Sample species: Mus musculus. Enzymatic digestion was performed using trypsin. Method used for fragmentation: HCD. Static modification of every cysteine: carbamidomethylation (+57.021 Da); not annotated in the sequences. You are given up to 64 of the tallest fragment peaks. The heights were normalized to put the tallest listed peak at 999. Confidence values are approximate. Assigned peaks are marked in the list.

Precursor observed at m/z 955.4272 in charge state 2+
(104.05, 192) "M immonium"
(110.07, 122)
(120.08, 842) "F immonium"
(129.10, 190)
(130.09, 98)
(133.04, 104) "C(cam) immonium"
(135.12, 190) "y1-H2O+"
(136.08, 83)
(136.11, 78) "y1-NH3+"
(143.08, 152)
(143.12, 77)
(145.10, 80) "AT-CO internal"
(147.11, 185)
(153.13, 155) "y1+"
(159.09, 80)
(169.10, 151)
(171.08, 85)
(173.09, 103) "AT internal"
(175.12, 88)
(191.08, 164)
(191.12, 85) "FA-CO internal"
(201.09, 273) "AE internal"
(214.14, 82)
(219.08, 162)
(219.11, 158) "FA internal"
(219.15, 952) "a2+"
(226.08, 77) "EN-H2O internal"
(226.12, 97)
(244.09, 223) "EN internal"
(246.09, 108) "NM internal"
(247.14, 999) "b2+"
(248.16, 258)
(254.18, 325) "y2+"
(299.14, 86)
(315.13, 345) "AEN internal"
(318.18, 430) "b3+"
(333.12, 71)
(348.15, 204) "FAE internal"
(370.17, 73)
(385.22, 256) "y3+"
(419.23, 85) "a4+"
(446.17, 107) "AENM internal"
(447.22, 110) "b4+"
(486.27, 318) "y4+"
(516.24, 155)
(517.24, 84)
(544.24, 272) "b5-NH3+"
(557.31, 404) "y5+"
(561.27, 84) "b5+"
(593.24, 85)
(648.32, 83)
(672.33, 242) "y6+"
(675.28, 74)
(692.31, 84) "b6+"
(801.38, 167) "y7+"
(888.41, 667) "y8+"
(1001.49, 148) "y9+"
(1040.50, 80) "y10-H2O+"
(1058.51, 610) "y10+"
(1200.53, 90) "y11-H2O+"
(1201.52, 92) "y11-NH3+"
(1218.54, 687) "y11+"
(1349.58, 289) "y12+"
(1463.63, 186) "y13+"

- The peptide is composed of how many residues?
  Its length is 17 residues.

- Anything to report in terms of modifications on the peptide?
  Yes, the following: a heavy SILAC label on K17.

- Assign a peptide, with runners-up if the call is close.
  {"VFAENMCGLSEDATMTK(+6.02)": "near certain"}

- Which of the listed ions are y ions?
  y1, y2, y3, y4, y5, y6, y7, y8, y9, y10, y11, y12 and y13.

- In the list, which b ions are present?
  b2, b3, b4, b5 and b6.

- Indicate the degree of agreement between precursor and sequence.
  The expected m/z is 955.4254, making the error +1.9 ppm.